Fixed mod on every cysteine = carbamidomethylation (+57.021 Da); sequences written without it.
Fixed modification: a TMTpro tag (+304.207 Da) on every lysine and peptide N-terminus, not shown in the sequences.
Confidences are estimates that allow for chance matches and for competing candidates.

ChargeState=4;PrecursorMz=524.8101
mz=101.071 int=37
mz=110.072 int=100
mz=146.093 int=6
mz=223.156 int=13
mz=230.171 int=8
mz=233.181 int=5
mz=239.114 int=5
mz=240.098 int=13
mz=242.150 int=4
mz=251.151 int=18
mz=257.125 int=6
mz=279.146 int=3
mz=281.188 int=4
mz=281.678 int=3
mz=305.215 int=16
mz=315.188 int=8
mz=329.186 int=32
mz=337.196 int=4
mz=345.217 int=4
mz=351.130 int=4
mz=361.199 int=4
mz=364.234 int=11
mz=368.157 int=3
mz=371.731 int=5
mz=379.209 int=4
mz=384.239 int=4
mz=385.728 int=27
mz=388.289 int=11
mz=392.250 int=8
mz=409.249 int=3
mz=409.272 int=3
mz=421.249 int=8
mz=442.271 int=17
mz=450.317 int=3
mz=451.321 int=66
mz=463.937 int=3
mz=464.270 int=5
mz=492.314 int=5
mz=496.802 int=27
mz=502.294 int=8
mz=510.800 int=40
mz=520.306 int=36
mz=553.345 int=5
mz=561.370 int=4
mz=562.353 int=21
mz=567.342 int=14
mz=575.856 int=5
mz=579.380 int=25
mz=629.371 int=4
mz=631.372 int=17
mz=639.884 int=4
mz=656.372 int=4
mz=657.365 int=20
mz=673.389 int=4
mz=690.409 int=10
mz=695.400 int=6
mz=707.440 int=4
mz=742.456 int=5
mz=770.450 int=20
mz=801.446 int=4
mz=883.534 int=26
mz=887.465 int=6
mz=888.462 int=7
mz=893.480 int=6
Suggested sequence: SQHLLHLQQQQK (99%)
Modifications: only the fixed ones | Chemical formula: C80[13C]14H156N24[15N]4O25 | Calculated mass: 2095.2148 Da | Precursor error: -1.6 ppm | Explained intensity: 79% | Backbone bonds with an ion: 11 of 11 | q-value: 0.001 | Protein: mRNA decay activator protein ZFP36L2 (ZFP36L2, P47974) | Species: Homo sapiens | Neutral mass: 2095.211 Da
What each peak is:
Q immonium 101.07
H immonium 110.07
int. HL-CO 223.16
int. LQ 242.15
int. HL 251.15
int. QQ 257.13
y2-NH3++ 281.68
cleaved tag 305.22
b3++ 329.19
int. HLL 364.23
int. QHL 379.21
b4++ 385.73
b1+ 392.25
b8+++ 421.25
b5++ 442.27
y1+ 451.32
b9+++ 463.94
b9+++ isotope 464.27
a2+ 492.31
b2-H2O+ 502.29
b6++ 510.80
b2+ 520.31
y2-H2O+ 561.37
y2-NH3+ 562.35
b7++ 567.34
y2+ 579.38
a3+ 629.37
b8++ 631.37
b3+ 657.37
y3-NH3+ 690.41
b9++ 695.40
y3+ 707.44
a4+ 742.46
b4+ 770.45
b5+ 883.53

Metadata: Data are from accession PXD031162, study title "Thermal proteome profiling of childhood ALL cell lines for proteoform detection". Origin (species): Homo sapiens. Sample conditions: material: cells; health: childhood B cell precursor acute lymphoblastic leukemia; extract: soluble protein after heat treatment; fraction: 57. Digestion: trypsin. Spectra from Q Exactive HF, fragmentation method HCD.